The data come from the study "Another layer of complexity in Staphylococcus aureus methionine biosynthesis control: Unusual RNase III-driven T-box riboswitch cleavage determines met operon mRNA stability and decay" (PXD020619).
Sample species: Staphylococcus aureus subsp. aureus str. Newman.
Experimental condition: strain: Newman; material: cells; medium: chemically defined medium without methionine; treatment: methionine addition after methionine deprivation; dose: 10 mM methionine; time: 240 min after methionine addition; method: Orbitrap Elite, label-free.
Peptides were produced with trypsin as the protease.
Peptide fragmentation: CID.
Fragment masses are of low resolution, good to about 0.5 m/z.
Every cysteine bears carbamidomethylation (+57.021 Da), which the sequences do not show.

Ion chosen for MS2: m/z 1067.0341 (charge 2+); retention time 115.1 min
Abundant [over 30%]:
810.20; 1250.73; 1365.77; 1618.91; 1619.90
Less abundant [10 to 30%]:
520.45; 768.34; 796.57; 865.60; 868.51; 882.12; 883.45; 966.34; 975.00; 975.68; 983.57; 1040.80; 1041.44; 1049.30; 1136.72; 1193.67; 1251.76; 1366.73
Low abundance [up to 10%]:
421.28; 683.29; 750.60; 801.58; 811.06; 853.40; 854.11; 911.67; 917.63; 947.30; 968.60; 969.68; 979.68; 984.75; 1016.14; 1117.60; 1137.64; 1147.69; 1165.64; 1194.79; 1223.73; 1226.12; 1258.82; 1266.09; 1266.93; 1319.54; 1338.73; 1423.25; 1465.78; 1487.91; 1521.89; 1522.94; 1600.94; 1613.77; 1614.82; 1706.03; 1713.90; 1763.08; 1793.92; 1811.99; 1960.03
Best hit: LAGEGSPGVN(deam)GGPAGDLYVVFR (confidence 0.99)
PTMs: deamidation on N10; Molecular formula: C95H145N25O31; Calculated mass: 2132.0538 Da; Bond coverage: 15 of 21; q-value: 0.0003; Order not fixed by the main ion series: L1-A2, G3-E4, G8-V9, P13-A14, L17-Y18, F21-R22
What each peak is: 810.20 y16^2, 1618.91 y16, 1365.77 y13, 1250.73 y12, 1619.90 y16 M+1, 975.00 y20^2, 1366.73 y13 M+1, 1251.76 y12 M+1, 1136.72 y10, 796.57 y6, 520.45 y4, 966.34 y20-H2O^2, 882.12 y18^2, 1193.67 y11, 883.45 b10, 768.34 b9, 865.60 b10-H2O, 421.28 y3, 968.60 y8, 1194.79 y11 M+1, 1811.99 b20, 1165.64 b14, 750.60 b9-H2O, 1600.94 y16-H2O, 1614.82 b18 M+1, 911.67 y7, 969.68 y8 M+1, 1319.54 b16-H2O, 1763.08 y18, 1613.77 b18, 1521.89 y15, 1147.69 b14-H2O, 1793.92 b20-H2O, 1706.03 y17